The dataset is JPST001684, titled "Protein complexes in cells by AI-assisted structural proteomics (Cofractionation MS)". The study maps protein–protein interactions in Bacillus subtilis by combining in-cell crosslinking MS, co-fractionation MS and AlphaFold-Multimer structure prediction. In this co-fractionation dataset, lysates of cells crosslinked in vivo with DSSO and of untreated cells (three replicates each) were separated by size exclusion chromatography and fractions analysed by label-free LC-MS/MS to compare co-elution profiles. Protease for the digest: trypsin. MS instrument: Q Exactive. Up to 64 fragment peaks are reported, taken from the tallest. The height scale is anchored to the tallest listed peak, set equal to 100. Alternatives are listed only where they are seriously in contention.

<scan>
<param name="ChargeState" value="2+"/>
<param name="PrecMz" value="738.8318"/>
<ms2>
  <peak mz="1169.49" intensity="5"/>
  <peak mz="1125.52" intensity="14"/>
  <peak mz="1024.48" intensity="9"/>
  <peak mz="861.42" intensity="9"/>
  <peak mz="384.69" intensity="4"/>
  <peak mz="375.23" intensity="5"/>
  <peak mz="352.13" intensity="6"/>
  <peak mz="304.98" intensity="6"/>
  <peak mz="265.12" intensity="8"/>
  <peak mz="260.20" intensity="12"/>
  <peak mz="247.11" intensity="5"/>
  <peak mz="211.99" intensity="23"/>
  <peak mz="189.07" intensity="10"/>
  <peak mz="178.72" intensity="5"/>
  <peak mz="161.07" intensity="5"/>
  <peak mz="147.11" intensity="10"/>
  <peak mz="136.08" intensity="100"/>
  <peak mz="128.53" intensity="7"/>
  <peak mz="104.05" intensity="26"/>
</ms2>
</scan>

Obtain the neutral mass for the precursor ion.
The value is 1475.649 Da, the product of (m/z − 1.00728) and 2.

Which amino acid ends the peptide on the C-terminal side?
It is lysine (K).

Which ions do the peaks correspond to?
104.05 (imm M), 136.08 (imm Y), 147.11 (y1), 161.07 (a2), 189.07 (b2), 247.11 (internal YT-H2O), 260.20 (y2), 265.12 (internal YT), 352.13 (b3), 375.23 (y3), 861.42 (y7), 1024.48 (y8), 1125.52 (y9)

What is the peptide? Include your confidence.
  MGYTYDEIEDLK (firm)

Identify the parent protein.
Serine-protein kinase RsbW (rsbW, P17904), residues 33 to 44.